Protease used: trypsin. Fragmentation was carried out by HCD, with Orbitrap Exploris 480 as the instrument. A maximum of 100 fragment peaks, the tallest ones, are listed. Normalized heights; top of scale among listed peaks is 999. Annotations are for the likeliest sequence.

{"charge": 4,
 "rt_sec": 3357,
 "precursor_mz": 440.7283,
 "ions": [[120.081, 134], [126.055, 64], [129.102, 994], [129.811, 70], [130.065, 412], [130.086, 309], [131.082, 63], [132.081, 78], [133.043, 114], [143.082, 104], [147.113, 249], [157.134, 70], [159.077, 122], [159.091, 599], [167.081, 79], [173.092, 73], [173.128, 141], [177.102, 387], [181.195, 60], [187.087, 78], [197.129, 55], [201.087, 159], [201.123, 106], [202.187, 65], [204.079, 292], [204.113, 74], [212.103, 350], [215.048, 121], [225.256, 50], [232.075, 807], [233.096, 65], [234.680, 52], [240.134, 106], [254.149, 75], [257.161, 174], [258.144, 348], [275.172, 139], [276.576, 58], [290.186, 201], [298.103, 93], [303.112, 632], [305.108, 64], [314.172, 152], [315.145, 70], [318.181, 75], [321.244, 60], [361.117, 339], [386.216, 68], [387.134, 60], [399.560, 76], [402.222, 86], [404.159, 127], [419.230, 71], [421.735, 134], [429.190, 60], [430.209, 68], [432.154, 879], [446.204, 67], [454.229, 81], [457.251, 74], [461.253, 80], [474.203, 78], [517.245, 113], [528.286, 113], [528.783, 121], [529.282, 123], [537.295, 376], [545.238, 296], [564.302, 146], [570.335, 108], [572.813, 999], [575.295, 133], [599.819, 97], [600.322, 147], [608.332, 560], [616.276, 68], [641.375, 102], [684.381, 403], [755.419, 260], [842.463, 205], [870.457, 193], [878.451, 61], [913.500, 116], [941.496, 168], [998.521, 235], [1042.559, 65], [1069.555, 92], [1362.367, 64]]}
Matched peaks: 129.102 y1-H2O | 130.086 y1-NH3 | 133.043 immonium C(cam) | 143.082 int. AA | 147.113 y1 | 159.091 immonium W | 173.092 int. AE-CO | 201.087 int. AE | 204.079 a2 | 232.075 b2 | 257.161 y2-H2O | 258.144 y2-NH3 | 275.172 y2 | 303.112 b3 | 314.172 int. AEI | 315.145 int. WQ | 361.117 int. C[+57.0215]AE | 386.216 int. QRT | 404.159 a4 | 429.190 int. NWQ | 432.154 b4 | 457.251 int. AQRT | 461.253 y3 | 474.203 int. C[+57.0215]AEI | 517.245 a5 | 528.286 y8-H2O²⁺ | 528.783 y8-NH3²⁺ | 529.282 y8-NH3²⁺ 13C | 537.295 y8²⁺ | 545.238 b5 | 564.302 y9-NH3²⁺ | 572.813 y9²⁺ | 575.295 y4 | 599.819 y10-NH3²⁺ | 608.332 y10²⁺ | 616.276 b6
Potential peptides: {"AC[+57.0215]AEIAAQRTINWQK": 0.99}
Molecular formula: C75H122N24O23S
Precursor mass error: +0.3 ppm
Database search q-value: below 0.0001
Precursor neutral mass: 1758.884 Da